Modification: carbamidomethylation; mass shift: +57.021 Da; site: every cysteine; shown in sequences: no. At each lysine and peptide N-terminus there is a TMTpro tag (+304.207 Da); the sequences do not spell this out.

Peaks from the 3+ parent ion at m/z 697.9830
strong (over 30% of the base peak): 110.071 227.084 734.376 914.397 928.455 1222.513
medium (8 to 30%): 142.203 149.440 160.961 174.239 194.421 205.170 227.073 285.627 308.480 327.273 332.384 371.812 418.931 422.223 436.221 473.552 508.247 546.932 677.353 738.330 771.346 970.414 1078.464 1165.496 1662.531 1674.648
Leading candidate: SGGGGGGHGSYGSGSSSGGYR
Confidence: high, 90%
Modifications: only the fixed ones; Elemental formula: C78[13C]7H127N27[15N]2O33; Calculated monoisotopic mass: 2090.9327 Da; Explained intensity: 43%; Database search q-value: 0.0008; Protein match: Keratin, type II cytoskeletal 1 (KRT1, P04264); Residues whose order the peaks leave open: S1-G6, G12-R21
Annotation:
110.07: Imm-H
436.22: b8^2
508.25: b10^2
677.35: b6
734.38: b7
914.40: y10
928.46: b9

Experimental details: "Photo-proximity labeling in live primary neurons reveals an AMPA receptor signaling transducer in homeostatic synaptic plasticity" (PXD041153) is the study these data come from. Species: Rattus norvegicus. Digest: trypsin. Measured on Orbitrap Exploris 480. Peaks come from MaxQuant's processed lists, in which most multiply charged fragments are given as 1+.